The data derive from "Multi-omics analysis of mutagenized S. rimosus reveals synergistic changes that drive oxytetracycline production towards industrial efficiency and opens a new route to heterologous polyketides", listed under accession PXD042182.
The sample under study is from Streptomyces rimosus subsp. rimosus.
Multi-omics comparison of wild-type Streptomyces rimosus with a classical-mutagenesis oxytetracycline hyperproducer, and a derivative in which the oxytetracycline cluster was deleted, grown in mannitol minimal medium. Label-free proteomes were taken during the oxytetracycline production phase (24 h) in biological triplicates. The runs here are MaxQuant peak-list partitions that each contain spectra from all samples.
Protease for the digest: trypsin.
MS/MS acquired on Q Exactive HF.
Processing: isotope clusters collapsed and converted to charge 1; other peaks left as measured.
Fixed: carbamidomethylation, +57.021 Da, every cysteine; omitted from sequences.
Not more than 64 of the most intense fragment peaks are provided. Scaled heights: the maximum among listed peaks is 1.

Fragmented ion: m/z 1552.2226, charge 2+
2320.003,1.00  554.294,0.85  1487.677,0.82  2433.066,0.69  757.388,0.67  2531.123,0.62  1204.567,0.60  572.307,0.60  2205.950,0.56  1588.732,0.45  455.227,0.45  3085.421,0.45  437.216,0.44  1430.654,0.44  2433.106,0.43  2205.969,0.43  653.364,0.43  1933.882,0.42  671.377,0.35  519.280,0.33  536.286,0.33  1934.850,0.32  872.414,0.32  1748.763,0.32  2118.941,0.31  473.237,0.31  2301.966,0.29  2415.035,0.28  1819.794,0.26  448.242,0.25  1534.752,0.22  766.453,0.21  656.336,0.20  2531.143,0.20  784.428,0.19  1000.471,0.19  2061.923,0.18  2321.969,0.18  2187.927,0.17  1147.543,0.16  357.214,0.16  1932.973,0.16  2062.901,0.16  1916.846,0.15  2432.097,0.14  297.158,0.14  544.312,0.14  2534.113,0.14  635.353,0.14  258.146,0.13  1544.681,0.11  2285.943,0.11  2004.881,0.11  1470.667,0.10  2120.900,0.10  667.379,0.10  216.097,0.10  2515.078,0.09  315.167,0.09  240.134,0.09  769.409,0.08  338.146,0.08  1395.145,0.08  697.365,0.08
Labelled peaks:
y4 448.242
y5 519.280
y6 656.336
y7 757.388
y8 872.414
y9 1000.471
y10 1147.543
y11 1204.567
y13 1430.654
y14 1487.677
y15 1588.732
y16 1748.763
y17 1819.794
y19 2004.881
y20 2061.923
y21 2118.941
y22 2205.950
y23 2320.003
y24 2433.066
y28++ 1395.145
b3 216.097
b4 315.167
b6 473.237
b7 572.307
b8 671.377
y2-H2O 258.146
y14-NH3 1470.667
y22-H2O 2187.927
y23-H2O 2301.966
b4-H2O 297.158
b6-H2O 455.227
b7-H2O 554.294
b8-H2O 653.364
b9-H2O 766.453
a7 544.312
int. VSAV 357.214
Candidates, best first: {"GGTVSAVVLNSGGANACTGPEGFQDTHATAEK": "99%"}
Modifications: only the fixed ones
Theoretical neutral mass: 3102.4313 Da
Mass error: -0.2 ppm
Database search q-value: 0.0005
From protein: Arginine biosynthesis bifunctional protein ArgJ (argJ, A0ABY3ZCK8)
Protein positions: 61-92
Protein's organism: Streptomyces rimosus
Residues whose order the peaks leave open: G1-T3, S5-A6, A14-N15, P20-E21, T29-K32